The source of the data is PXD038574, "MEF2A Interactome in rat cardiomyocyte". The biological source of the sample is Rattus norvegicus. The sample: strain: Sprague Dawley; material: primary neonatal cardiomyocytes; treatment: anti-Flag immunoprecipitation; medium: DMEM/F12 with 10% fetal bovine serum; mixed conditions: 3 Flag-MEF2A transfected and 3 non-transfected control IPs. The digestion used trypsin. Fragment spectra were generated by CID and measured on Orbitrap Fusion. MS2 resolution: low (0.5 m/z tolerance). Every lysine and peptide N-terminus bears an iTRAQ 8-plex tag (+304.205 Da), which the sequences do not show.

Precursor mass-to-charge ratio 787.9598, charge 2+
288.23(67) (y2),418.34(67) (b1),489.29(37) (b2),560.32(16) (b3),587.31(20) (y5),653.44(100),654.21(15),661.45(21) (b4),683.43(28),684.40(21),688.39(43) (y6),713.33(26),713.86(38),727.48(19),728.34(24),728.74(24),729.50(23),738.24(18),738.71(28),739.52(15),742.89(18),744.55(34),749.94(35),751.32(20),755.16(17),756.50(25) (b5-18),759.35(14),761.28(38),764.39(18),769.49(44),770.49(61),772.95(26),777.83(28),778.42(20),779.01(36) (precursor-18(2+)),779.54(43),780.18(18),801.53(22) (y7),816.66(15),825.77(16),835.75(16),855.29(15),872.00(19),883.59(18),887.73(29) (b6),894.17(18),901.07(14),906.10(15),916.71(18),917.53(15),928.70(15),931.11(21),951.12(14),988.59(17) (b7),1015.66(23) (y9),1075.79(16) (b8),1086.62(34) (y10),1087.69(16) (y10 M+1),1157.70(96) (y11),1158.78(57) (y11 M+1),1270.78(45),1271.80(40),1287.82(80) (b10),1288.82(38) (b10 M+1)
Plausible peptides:
1. IAATILTSPDLR, probability 0.99
Formula: C63[13C]7H123N18[15N]O21
Error: -18.8 ppm
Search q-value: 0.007
Precursor neutral mass: 1573.905 Da
Order not shown by the fragments: P9-D10, L11-R12